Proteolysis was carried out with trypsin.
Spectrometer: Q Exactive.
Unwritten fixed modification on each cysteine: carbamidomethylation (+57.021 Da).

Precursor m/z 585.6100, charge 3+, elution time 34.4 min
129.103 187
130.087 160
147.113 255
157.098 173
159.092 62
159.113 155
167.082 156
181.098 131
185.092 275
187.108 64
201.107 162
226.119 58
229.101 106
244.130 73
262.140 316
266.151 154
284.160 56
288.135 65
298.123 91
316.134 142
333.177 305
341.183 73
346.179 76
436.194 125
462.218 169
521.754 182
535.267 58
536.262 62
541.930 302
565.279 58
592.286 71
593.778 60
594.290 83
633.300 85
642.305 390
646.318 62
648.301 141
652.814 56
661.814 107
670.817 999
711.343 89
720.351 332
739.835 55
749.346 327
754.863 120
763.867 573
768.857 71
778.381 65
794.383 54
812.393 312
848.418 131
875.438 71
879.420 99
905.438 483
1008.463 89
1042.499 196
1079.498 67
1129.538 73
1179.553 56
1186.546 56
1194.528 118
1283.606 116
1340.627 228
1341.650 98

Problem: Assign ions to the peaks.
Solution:
147.113 → y1 +K
262.140 → y2 +D
333.177 → y3 +A
462.218 → y4 +E
648.301 → y5 +W
749.346 → y6 +T
848.418 → y7 +V
905.438 → y8 +G
1042.499 → y9 +H
521.754 → y9(2+)
1129.538 → y10 +S
1186.546 → y11 +G
593.778 → y11(2+)
1283.606 → y12 +P
642.305 → y12(2+)
1340.627 → y13 +G
670.817 → y13(2+)
720.351 → y14(2+) +V
763.867 → y15(2+) +S
812.393 → y16(2+) +P
541.930 → y16(3+)
229.101 → b2 +MP
316.134 → b3 +S
129.103 → y1-H2O
130.087 → y1-NH3
244.130 → y2-H2O
633.300 → y12-H2O(2+)
661.814 → y13-H2O(2+)
711.343 → y14-H2O(2+)
754.863 → y15-H2O(2+)
298.123 → b3-H2O
201.107 → a2
288.135 → a3
157.098 → internal VG
159.113 → internal SV-CO
167.082 → internal PS-H2O
185.092 → internal PS
187.108 → internal SV
266.151 → internal PSV-H2O
284.160 → internal PSV
341.183 → internal PSVG
436.194 → internal PGSHG
535.267 → internal PGSHGV
159.092 → immonium W

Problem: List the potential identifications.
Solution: MPSVGPGSHGVTWEADK
Assignment confidence: 99%